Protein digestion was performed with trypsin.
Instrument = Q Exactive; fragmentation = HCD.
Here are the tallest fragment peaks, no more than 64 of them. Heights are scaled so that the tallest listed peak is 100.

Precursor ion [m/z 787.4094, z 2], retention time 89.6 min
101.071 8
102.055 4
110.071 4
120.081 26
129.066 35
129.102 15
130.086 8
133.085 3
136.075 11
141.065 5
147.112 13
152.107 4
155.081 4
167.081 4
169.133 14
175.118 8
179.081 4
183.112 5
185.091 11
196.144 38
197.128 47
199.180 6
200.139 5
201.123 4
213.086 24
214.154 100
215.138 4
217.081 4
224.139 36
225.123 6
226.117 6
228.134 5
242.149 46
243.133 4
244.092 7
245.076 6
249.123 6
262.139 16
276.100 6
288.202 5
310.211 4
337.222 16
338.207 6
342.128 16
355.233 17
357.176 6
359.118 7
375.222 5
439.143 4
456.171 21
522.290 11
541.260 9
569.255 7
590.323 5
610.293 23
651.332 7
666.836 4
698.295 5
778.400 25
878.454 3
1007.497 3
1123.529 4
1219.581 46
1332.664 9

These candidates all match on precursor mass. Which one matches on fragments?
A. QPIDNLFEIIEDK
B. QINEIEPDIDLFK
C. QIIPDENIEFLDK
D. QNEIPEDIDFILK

Answer: C, QIIPDENIEFLDK.

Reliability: almost certain
Annotation:
* 147.112 = y1
* 262.139 = y2
* 375.222 = y3
* 522.290 = y4
* 651.332 = y5
* 878.454 = y7
* 1007.497 = y8
* 1219.581 = y10
* 610.293 = y10++
* 1332.664 = y11
* 666.836 = y11++
* 242.149 = b2
* 355.233 = b3
* 129.102 = y1-H2O
* 130.086 = y1-NH3
* 224.139 = b2-H2O
* 225.123 = b2-NH3
* 337.222 = b3-H2O
* 338.207 = b3-NH3
* 101.071 = a1
* 214.154 = a2
* 778.400 = prec-H2O++
* 185.091 = int. PD-CO
* 200.139 = int. NI-CO
* 213.086 = int. PD
* 215.138 = int. IE-CO
* 217.081 = int. DE-CO
* 228.134 = int. NI
* 243.133 = int. IE
* 244.092 = int. EN
* 245.076 = int. DE
* 342.128 = int. PDE
* 357.176 = int. ENI
* 359.118 = int. DEN
* 456.171 = int. PDEN
* 569.255 = int. PDENI
* 698.295 = int. PDENIE
* 102.055 = imm. E
* 120.081 = imm. F